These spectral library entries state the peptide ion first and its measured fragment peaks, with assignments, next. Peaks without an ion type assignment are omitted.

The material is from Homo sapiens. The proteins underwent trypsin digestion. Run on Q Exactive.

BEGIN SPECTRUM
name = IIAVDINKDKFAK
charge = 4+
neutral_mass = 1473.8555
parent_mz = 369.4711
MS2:
120.081 = 100 imm. F;
129.102 = 34 y1-H2O;
199.180 = 33 a2;
147.113 = 23 y1;
201.122 = 22 y2-NH3;
539.799 = 22 y9++;
850.481 = 15 y7;
130.087 = 12 y1-NH3;
425.744 = 10 y7++;
608.343 = 10 y5;
227.176 = 9 b2;
624.854 = 9 y11++;
482.285 = 9 y8++;
286.140 = 8 internal AVD;
589.331 = 8 y10++;
218.150 = 4 y2;
365.219 = 4 y3;
736.431 = 4 y6;
1078.600 = 4 y9;
493.316 = 4 y4;
531.280 = 3 y9-NH3++
END SPECTRUM
Match confidence: secure

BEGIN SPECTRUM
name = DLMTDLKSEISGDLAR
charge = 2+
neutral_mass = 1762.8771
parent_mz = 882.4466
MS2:
947.479 = 100 y9;
1075.574 = 55 y10;
229.118 = 47 b2;
201.123 = 35 a2;
175.119 = 25 y1;
873.938 = 24 parent-NH3++;
1188.661 = 23 y11;
359.240 = 22 y3;
860.452 = 21 y8;
1404.734 = 20 y13;
731.407 = 20 y7;
618.321 = 19 y6;
1303.699 = 17 y12;
768.392 = 16 y14++;
576.233 = 16 b5;
360.160 = 15 b3;
461.211 = 13 b4;
348.123 = 12 internal MTD;
873.440 = 12 parent-H2O++;
702.878 = 11 y13++;
594.832 = 11 y11++;
558.224 = 11 b5-H2O;
689.312 = 9 b6;
930.454 = 9 y9-NH3;
531.292 = 9 y5;
843.432 = 5 y8-NH3;
795.394 = 5 b15++;
538.296 = 5 y10++;
824.929 = 5 y15++;
694.366 = 5 y13-NH3++;
185.129 = 4 internal LA;
652.348 = 4 y12++;
904.440 = 4 b8;
233.096 = 3 internal MT
END SPECTRUM
Match confidence: secure